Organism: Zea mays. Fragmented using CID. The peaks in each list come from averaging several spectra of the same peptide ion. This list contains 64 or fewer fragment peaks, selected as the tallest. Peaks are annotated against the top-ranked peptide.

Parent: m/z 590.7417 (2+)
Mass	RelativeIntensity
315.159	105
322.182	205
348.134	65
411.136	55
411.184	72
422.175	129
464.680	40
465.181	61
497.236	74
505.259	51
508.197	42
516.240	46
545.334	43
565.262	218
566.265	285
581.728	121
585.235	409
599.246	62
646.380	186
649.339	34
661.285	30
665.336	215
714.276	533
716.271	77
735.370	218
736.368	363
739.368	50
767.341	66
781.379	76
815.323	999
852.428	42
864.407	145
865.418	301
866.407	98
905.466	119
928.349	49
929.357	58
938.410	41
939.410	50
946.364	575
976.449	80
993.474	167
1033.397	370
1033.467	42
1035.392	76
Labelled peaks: 422.175 -> y3; 585.235 -> y4; 714.276 -> y5; 815.323 -> y6; 946.364 -> y7; 1033.397 -> y8; 928.349 -> y7-H2O; 464.680 -> y7-H2O 2+; 508.197 -> y8-H2O 2+; 348.134 -> b3-H2O; 581.728 -> prec-H2O 2+
Putative peptide: FSMTEYC(cam)SR
Conf.: almost certain, 99%
Lower-ranked matches: none in contention
Modified residues: carbamidomethylation on C7 | Molecular formula: C49H73N13O17S2 | Calculated monoisotopic mass: 1179.4689 Da